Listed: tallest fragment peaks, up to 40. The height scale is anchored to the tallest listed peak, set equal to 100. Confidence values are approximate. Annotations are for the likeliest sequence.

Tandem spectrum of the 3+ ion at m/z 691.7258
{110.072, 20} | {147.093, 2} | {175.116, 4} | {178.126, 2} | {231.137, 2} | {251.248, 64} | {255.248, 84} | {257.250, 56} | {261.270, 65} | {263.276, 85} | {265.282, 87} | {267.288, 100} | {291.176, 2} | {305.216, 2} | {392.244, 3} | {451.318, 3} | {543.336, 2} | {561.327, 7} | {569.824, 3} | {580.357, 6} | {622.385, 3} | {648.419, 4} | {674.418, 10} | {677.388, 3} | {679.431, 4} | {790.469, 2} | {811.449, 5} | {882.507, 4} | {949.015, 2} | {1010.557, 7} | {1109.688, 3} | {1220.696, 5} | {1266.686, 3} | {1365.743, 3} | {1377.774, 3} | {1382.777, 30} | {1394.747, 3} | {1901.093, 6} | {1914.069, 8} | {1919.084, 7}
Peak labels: 110.07 immonium H, 305.22 cleaved tag, 451.32 y1, 561.33 b2, 569.82 b7²⁺, 580.36 y2, 674.42 b3, 679.43 y3, 790.47 y4-NH3, 882.51 b5, 1010.56 b6, 1266.69 b8, 1394.75 b9
Likeliest peptide: [TMTpro]-QQLHAQQQQVEK[TMTpro] [fairly confident, 90%]
Modified residues: a TMTpro tag on the N-terminus and a TMTpro tag on K12; Molecular formula: C77[13C]14H151N23[15N]4O27; Share of listed intensity explained: 10%; Order taken from the database: Q1-Q2, H4-A5

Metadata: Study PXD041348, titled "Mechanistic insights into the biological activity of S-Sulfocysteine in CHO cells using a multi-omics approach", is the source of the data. Species of origin: Cricetulus griseus. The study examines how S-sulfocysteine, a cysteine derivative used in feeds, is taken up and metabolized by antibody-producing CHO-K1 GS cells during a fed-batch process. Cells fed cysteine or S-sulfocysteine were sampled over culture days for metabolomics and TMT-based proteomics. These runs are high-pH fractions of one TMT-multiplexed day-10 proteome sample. Sample details: run type: fraction series; strain: CHO-K1 GS; material: cells; extract: tryptic peptides, high pH reversed-phase fraction; fraction: fraction 3. Proteins were proteolysed with trypsin. The mass spectrometer used for acquisition was timsTOF Pro.